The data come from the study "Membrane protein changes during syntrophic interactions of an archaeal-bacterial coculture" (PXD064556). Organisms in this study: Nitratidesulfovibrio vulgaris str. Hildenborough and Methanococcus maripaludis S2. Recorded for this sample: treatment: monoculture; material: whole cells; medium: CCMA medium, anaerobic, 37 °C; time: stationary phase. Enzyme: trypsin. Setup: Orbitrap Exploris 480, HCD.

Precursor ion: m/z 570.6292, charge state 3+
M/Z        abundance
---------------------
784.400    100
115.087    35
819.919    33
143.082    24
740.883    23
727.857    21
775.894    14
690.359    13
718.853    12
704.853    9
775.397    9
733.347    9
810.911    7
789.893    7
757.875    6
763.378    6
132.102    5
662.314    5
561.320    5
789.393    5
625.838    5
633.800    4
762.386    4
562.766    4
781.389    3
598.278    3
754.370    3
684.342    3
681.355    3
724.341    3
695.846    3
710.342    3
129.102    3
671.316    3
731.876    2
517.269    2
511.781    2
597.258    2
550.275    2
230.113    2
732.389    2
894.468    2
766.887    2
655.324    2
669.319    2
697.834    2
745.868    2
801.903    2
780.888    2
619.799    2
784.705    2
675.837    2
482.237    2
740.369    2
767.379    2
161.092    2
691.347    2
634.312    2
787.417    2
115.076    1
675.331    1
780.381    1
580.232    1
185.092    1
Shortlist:
1. AASTEEVKLALDAAGLL plus a calcium ion in place of two protons (+37.947 Da), site not determined [probable]
Observed mass: 1708.866 Da
Fragment ions: 115.087 [a_2], 132.102 [y_1], 143.082 [b_2], 230.113 [b_3], 511.781 [y_10²⁺], 561.320 [y_11²⁺], 597.258 [y_6], 625.838 [y_12²⁺], 633.800 [b_12²⁺], 669.319 [b_13²⁺], 681.355 [y_13-H2O²⁺], 690.359 [y_13²⁺], 710.342 [y_7], 724.341 [b_15-H2O²⁺], 731.876 [y_14-H2O²⁺], 733.347 [b_15²⁺], 740.883 [y_14²⁺], 775.397 [y_15-H2O²⁺], 775.894 [y_15-NH3²⁺], 780.888 [b_16-H2O²⁺], 781.389 [b_16-H2O²⁺+i], 784.400 [y_15²⁺], 789.893 [b_16²⁺], 810.911 [y_16-H2O²⁺], 819.919 [y_16²⁺], 894.468 [y_9]